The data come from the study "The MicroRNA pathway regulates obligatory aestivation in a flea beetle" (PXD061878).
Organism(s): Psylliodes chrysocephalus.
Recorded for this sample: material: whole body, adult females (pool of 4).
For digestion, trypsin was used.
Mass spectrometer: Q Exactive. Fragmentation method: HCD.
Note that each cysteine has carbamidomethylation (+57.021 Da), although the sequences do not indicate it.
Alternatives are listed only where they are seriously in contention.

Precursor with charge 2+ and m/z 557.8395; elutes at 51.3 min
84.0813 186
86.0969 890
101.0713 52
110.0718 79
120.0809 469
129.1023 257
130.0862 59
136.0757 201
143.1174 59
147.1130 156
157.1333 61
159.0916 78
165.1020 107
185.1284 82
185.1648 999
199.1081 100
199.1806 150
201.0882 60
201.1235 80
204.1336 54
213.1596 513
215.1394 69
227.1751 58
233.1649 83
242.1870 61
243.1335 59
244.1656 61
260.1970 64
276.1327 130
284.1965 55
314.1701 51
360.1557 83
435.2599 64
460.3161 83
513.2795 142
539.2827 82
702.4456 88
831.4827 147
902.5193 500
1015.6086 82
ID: VLAEEISLLK, near certain, 99%
Modifications: none; Formula: C51H91N11O16; Calculated monoisotopic mass: 1113.6645 Da; Intensity explained: 72%; Bond coverage: 7 of 9; Source protein: Myosin light chain kinase, smooth muscle (PSYICH_LOCUS3362, A0A9P0G9M1); Organism: Psylliodes chrysocephalus; Observed mass: 1113.664 Da
Interpreted peaks:
* 84.0813 = imm. K-17
* 86.0969 = imm. L/I
* 129.1023 = y1-18
* 130.0862 = y1-17
* 147.1130 = y1
* 157.1333 = internal-LA-28
* 185.1284 = internal-LA
* 185.1648 = a2
* 199.1806 = internal-LL-28
* 201.0882 = internal-AE
* 201.1235 = internal-IS
* 213.1596 = b2
* 215.1394 = internal-EI-28
* 227.1751 = internal-LL
* 242.1870 = y2-18
* 243.1335 = internal-EI
* 260.1970 = y2
* 284.1965 = b3
* 314.1701 = internal-LAE
* 460.3161 = y4
* 702.4456 = y6
* 831.4827 = y7
* 902.5193 = y8
* 1015.6086 = y9